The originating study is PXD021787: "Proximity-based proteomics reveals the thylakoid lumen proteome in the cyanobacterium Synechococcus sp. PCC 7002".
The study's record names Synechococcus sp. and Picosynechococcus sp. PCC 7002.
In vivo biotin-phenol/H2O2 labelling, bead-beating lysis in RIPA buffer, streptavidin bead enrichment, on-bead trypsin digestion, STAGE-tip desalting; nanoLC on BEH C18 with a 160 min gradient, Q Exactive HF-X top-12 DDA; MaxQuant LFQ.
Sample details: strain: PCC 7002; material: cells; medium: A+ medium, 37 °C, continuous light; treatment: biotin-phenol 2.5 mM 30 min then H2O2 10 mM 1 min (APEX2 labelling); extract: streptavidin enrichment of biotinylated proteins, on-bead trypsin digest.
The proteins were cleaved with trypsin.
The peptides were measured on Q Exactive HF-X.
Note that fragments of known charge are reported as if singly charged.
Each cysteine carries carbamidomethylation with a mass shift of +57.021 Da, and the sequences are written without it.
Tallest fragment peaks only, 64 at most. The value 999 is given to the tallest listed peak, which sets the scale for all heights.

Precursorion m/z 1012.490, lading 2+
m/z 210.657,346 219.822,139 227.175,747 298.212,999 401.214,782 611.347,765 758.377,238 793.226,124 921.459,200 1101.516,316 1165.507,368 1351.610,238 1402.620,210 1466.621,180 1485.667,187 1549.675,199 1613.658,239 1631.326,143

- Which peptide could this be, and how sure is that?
  ILALM[Oxidation]DSVDEYM[Oxidation]PLPER, 99%

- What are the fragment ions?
  b2 (227.18), b3 (298.21), y3 (401.21), y5 (611.35), y6 (758.38), y7 (921.46), y9-CH4SO (1101.52), y9 (1165.51), y11 (1351.61), y12 (1466.62), y13-CH4SO (1549.68), y13 (1613.66)

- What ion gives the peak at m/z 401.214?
  m/z 401.214 corresponds to y3, i.e. the last 3 residues (PER), charge 1+.

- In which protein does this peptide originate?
  Elongation factor Tu (tuf, B1XI63, Picosynechococcus sp.), residues 199 to 215.

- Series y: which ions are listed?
  y3, y5, y6, y7, y9, y11, y12 and y13.